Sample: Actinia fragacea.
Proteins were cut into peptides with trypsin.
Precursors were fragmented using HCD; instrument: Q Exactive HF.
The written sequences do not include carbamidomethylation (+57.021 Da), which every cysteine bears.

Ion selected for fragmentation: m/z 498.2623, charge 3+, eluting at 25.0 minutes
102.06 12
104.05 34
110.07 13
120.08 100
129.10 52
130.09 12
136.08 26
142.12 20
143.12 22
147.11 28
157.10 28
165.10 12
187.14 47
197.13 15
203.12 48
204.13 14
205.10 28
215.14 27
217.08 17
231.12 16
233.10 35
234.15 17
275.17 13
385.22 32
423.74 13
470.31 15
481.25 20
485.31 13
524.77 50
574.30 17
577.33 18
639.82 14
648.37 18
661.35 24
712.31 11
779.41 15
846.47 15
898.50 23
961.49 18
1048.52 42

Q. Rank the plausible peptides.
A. ITMVSN(deam)GKGEIGASK
Estimated confidence: very strong, 99%

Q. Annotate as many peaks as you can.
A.
E immonium 102.06
M immonium 104.05
y1-H2O 129.10
y1-NH3 130.09
y1 147.11
a2 187.14
b2-H2O 197.13
b2 215.14
y2 234.15
y9++ 423.74
y10++ 481.25
y11++ 524.77
y12++ 574.30
y13++ 639.82
y7 661.35
y9 846.47
y10 961.49
y11 1048.52

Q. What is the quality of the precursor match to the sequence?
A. The calculated m/z is 498.2607, so the error is +3.2 ppm.

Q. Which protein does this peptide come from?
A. Flotillin-1-like (LOC116308665, A0A6P8JF55, Actinia tenebrosa), residues 380 to 394.